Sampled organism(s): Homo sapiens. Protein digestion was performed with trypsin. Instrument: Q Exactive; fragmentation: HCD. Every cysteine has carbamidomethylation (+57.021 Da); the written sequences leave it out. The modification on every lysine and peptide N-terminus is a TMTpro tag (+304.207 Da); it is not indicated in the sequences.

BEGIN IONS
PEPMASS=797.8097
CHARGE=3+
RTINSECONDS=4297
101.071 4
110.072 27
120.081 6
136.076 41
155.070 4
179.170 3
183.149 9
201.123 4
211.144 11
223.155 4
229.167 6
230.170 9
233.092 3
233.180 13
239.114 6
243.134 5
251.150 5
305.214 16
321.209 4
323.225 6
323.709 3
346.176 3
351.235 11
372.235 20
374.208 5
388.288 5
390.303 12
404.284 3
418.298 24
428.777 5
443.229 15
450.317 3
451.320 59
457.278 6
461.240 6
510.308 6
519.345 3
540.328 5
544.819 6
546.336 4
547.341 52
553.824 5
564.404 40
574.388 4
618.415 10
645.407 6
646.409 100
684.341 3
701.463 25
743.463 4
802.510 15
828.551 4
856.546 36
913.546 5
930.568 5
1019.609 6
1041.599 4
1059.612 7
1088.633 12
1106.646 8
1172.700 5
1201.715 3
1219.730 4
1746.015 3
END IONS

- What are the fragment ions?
  y1 451.320
y2 564.404
y3 701.463
y3++ 351.235
y4 802.510
y5 930.568
y6 1059.612
y7 1172.700
y12 1746.015
b1 418.298
b2 547.341
b3 646.409
b4 743.463
b5 856.546
b6 1019.609
b7 1106.646
b8 1219.730
y5-NH3 913.546
y5-NH3++ 457.278
y6-H2O 1041.599
b7-H2O 1088.633
b8-H2O 1201.715
a1 390.303
a2 519.345
a3 618.415
a5 828.551
internal PL-CO 183.149
internal SL 201.123
internal PL 211.144
internal HL-CO 223.155
internal TH 239.114
internal LE 243.134
internal HL 251.150
internal PLY 374.208
internal PLYS 461.240
imm(Q) 101.071
imm(H) 110.072
imm(Y) 136.076
whole tag 305.214

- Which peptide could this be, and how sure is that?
  #1 IEVPLYSLLEQTHLK (prob. 99%)

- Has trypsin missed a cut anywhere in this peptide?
  No.

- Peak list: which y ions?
  y1, y2, y3, y4, y5, y6, y7 and y12.

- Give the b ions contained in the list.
  b1, b2, b3, b4, b5, b6, b7 and b8.

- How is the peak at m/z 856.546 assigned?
  It is b5 at m/z 856.546: the first 5 residues (IEVPL), charge 1+.